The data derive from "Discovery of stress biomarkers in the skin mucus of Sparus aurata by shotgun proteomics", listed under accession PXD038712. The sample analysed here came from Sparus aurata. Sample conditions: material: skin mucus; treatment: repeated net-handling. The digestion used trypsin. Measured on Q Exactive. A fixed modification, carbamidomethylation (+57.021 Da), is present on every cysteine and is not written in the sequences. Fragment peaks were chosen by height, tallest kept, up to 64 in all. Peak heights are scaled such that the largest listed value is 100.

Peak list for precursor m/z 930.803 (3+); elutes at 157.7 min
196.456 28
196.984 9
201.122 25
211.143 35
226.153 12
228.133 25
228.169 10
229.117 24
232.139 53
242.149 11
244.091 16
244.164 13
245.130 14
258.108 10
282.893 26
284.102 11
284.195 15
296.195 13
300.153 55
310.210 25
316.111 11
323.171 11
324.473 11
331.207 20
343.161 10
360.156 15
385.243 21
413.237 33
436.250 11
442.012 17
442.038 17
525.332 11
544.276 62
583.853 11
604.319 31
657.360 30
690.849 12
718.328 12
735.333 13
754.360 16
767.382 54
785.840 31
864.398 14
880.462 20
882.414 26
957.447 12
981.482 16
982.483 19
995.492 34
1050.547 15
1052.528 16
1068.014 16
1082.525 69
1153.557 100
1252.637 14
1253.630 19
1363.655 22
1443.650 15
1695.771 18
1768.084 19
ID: ALDIMLPLVEGEEQVASDIYCLVGR (confidence 99%)
Explained intensity: 61%; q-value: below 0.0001; Observed mass: 2789.387 Da; Stretches of unproven order: A1-D3, P7-E13, C21-L22, G24-R25
Ions assigned: y10 = 1153.557 | y9 = 1082.525 | b5 = 544.276 | b3 = 300.153 | y6 = 767.382 | y2 = 232.139 | int(LP) = 211.143 | y8 = 995.492 | b4 = 413.237 | y5 = 604.319 | b6 = 657.360 | int(LD-CO) = 201.122 | int(QV) = 228.133 | int(PLV) = 310.210 | int(LD) = 229.117 | y12-NH3 = 1363.655 | a4 = 385.243 | y7 = 880.462 | y3 = 331.207 | y11 isotope = 1253.630 | int(DIM) = 360.156 | int(IM) = 245.130 | y11 = 1252.637 | y12++ = 690.849 | int(EGE) = 316.111 | int(EQ) = 258.108